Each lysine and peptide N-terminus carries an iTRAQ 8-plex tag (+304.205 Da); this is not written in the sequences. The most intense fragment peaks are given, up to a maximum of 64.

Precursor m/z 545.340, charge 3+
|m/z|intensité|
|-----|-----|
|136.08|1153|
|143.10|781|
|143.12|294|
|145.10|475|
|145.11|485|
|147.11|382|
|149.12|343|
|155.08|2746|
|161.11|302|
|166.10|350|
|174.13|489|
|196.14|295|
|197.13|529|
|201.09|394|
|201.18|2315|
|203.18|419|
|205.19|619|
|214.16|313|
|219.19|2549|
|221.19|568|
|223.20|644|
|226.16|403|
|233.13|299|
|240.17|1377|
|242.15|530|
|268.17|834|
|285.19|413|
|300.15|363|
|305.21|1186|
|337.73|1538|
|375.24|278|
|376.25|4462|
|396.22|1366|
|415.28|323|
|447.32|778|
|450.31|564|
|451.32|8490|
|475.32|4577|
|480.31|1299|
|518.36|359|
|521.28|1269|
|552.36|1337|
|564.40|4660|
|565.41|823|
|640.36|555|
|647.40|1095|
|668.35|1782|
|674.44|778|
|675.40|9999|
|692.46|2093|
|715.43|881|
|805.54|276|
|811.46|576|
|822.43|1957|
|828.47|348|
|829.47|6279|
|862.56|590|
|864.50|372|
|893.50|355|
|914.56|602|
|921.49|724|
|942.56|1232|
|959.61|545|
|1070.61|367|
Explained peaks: b4 = 675.40, y1 = 451.32, b6 = 829.47, y2 = 564.40, b2 = 475.32, b1 = 376.25, int(PG) = 155.08, y3 = 692.46, int(PGIQ) = 396.22, y6^2 = 480.31, b7 = 942.56, tag ion = 305.21, a4 = 647.40, int(PGI) = 268.17, a2 = 447.32, y3-H2O = 674.44, a7 = 914.56, y5 = 862.56, b6-H2O = 811.46, y6 = 959.61, int(IQ) = 242.15, int(AE) = 201.09, b8 = 1070.61, int(VAE) = 300.15, a3 = 518.36, int(IQ-CO) = 214.16, y4 = 805.54
Top hit: AVAEPGIQLK [confident, 99%]
Formula: C60[13C]14H128N18[15N]2O20 | Theoretical neutral mass: 1633.0024 Da | Share of listed intensity explained: 67% | Order taken from the database: A3-E4

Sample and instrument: Sampled organism(s): Bos taurus. Sample conditions: material: serum; extract: abundant protein depletion (ProteoMiner), tryptic peptides. Proteins were digested with trypsin. Instrument = LTQ Orbitrap; fragmentation = HCD.